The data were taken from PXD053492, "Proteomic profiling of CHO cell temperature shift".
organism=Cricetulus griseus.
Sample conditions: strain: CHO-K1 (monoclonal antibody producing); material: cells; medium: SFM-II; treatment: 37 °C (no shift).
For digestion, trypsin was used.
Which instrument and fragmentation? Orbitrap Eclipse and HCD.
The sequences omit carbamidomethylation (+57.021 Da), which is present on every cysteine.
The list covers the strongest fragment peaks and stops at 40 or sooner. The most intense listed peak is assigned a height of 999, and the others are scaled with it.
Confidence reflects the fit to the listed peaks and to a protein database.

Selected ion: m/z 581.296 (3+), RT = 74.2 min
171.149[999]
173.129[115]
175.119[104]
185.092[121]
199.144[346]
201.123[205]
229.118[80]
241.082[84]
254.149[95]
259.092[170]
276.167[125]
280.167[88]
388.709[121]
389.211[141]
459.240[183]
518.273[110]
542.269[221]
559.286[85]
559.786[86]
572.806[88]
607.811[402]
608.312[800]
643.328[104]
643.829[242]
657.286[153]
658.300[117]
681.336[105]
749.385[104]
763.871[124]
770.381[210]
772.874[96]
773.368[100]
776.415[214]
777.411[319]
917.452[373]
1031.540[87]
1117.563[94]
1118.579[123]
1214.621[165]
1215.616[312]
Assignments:
175.119 → y1 +R
276.167 → y2 +T
542.269 → y4 +HE
657.286 → y5 +D
770.381 → y6 +L
917.452 → y7 +F
1117.563 → y9 +SI
559.286 → y9(2+)
1214.621 → y10 +P
607.811 → y10(2+)
643.328 → y11(2+) +A
199.144 → b2 +VV
763.871 → y13-NH3(2+)
171.149 → a2
173.129 → internal SI-CO
185.092 → internal PS
201.123 → internal SI
229.118 → internal VE
241.082 → internal EE-H2O
259.092 → internal EE
559.786 → y9(2+) iso1
Ranking:
* VVEEAPSIFLDHETR (0.99)
Modifications: none; Theoretical neutral mass: 1740.8683 Da; Bonds covered: 10 of 14; Order not shown by the fragments: S7-I8, H12-E13